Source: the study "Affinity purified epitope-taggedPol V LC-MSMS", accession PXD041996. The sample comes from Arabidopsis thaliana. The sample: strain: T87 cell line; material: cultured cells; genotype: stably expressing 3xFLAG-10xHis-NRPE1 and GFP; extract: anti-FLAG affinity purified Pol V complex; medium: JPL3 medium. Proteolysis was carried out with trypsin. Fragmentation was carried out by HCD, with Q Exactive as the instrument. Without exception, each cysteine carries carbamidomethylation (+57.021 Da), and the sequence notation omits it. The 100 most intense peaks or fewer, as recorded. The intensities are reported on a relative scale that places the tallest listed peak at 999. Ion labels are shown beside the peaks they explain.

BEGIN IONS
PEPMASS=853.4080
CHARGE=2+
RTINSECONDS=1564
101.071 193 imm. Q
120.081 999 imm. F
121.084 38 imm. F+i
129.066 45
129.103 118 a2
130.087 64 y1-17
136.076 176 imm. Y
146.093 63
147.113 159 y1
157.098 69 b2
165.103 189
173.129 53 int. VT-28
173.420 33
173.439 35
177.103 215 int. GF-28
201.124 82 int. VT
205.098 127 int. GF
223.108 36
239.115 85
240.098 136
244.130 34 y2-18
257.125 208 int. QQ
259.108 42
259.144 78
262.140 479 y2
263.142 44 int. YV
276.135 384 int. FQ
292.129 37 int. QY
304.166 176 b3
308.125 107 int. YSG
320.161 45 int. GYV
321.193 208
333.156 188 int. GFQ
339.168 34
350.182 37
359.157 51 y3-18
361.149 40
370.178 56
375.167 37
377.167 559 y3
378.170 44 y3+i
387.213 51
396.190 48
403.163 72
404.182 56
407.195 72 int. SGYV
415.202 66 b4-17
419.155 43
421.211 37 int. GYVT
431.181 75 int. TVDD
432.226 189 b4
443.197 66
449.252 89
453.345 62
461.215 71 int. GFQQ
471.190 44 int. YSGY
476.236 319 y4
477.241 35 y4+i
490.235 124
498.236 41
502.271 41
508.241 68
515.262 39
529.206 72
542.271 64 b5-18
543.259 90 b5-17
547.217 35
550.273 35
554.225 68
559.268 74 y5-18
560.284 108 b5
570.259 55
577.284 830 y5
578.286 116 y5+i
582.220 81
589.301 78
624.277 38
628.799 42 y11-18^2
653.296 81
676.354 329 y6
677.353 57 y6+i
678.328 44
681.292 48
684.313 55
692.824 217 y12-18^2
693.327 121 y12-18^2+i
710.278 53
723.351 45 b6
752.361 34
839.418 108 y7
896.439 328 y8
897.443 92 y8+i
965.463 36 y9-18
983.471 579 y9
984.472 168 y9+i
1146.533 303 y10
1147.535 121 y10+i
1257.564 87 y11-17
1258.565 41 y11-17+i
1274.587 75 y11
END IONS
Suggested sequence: VGFQQYSGYVTVDDK (near certain, 99%)
Precursor error: +1.1 ppm
Explained intensity: 78%
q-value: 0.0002
Precursor neutral mass: 1704.801 Da
Residues whose order the peaks leave open: V1-G2